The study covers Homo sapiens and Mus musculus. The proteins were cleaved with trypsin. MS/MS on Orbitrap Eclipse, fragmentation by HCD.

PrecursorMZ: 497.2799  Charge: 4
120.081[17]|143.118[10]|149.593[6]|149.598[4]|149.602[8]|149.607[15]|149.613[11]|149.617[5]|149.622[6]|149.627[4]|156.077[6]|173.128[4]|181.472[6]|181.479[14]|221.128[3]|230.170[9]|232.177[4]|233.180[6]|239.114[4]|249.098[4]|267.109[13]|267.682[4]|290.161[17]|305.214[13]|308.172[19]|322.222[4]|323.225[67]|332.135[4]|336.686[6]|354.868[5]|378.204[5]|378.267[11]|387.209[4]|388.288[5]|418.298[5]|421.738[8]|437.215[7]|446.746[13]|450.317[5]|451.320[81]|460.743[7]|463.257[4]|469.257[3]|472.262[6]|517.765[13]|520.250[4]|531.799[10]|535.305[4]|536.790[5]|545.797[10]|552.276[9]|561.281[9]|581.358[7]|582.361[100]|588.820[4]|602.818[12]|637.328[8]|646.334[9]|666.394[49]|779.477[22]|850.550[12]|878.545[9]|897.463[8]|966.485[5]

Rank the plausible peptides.
* (+304.21)-GIHETTFNSIMK(+304.21) (98%)

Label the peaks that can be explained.
y2	582.361
y1	451.320
F immonium	120.081
cleaved tag	305.214
b8++	602.818
b7++	545.797
b9++	646.334
b9-H2O++	637.328
b5++	421.738
b6++	472.262
b7-H2O++	536.790
b6-H2O++	463.257

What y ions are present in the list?
y1 and y2.

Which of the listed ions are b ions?
b5, b6, b7, b8 and b9.

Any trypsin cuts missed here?
No site was missed.

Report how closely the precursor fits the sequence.
theoretical_mz=497.2798; error=+0.2 ppm.